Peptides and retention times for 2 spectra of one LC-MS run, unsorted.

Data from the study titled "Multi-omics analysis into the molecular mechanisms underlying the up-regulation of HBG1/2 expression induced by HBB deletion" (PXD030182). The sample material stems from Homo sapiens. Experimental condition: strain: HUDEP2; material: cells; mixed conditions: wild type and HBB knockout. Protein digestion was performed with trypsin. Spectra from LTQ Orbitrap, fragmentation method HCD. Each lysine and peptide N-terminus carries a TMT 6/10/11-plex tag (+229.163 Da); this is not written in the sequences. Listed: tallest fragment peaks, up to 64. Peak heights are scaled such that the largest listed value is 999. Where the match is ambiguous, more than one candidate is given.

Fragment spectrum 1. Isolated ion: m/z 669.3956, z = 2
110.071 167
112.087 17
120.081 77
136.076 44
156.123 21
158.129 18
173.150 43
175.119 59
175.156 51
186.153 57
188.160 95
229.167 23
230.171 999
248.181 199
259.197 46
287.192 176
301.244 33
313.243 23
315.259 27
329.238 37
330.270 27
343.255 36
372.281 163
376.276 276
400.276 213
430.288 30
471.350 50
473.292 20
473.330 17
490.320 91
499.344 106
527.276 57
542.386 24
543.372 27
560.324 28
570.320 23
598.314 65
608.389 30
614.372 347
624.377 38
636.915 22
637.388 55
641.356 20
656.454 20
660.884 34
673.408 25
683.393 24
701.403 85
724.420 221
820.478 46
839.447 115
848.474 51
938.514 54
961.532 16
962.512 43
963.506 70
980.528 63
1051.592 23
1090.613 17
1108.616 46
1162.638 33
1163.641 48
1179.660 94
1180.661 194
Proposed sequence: GLVDSFNK
Confidence: 99%
Peaks accounted for: {"376.276": "y1", "490.320": "y2", "637.388": "y3", "724.420": "y4", "839.447": "y5", "938.514": "y6", "1051.592": "y7", "287.192": "b1", "400.276": "b2", "499.344": "b3", "614.372": "b4", "701.403": "b5", "848.474": "b6", "962.512": "b7", "473.292": "y2-NH3", "683.393": "b5-H2O", "259.197": "a1", "372.281": "a2", "471.350": "a3", "673.408": "a5", "820.478": "a6", "660.884": "precursor-NH3++", "120.081": "F immonium", "230.171": "whole tag"}
Retention time: 73.6 min

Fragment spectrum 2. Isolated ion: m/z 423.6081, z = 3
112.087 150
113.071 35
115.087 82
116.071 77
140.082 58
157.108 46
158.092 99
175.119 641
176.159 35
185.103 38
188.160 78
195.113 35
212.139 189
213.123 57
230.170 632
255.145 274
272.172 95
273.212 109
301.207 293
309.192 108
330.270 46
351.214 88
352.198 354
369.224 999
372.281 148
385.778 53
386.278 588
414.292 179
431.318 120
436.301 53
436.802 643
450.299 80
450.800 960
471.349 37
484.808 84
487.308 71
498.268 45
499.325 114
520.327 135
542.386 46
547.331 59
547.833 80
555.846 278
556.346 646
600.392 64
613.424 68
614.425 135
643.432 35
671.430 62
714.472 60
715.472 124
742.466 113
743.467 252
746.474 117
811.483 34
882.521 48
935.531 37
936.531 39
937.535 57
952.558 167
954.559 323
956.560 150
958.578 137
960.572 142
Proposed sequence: ALKEPPR
Confidence: 99%
Peaks accounted for: {"175.119": "y1", "272.172": "y2", "369.224": "y3", "498.268": "y4", "484.808": "y6++", "301.207": "b1", "414.292": "b2", "386.278": "b3++", "450.800": "b4++", "499.325": "b5++", "157.108": "y1-H2O", "158.092": "y1-NH3", "255.145": "y2-NH3", "351.214": "y3-H2O", "352.198": "y3-NH3", "273.212": "a1", "195.113": "int. PP", "471.349": "int. LK", "487.308": "int. KE", "600.392": "int. LKE", "112.087": "R-NH3 immonium", "230.170": "whole tag"}
Retention time: 37.1 min